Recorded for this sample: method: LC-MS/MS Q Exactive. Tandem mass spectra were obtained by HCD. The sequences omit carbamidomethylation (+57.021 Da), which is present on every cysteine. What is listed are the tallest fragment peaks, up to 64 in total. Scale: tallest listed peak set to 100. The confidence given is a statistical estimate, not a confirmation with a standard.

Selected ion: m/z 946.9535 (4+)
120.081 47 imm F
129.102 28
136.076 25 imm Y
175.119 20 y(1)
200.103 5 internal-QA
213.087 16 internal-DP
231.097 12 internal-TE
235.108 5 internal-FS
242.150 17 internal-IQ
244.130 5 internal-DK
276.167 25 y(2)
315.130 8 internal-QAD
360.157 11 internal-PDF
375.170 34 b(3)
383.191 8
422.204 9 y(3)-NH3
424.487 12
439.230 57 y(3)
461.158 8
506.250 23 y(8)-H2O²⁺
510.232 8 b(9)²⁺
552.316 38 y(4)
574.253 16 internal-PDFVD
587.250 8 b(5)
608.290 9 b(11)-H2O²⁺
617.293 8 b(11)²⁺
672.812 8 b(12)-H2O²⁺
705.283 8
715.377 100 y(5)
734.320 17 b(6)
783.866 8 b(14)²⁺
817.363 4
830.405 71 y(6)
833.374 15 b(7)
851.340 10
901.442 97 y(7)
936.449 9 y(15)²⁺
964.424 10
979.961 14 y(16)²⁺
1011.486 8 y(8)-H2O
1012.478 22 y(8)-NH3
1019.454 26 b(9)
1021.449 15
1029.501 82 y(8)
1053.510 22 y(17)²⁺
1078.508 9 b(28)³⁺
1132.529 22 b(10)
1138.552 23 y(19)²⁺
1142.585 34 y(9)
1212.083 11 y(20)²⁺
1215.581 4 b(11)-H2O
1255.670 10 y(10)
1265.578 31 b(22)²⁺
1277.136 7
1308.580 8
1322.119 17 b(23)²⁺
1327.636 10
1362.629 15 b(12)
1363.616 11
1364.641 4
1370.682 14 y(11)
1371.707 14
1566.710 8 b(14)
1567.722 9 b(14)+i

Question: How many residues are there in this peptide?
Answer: Residues: 32.

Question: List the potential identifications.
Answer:
#1 KMDPDFVDALTEFGIFSEEDKDIIQADYLYTR	0.99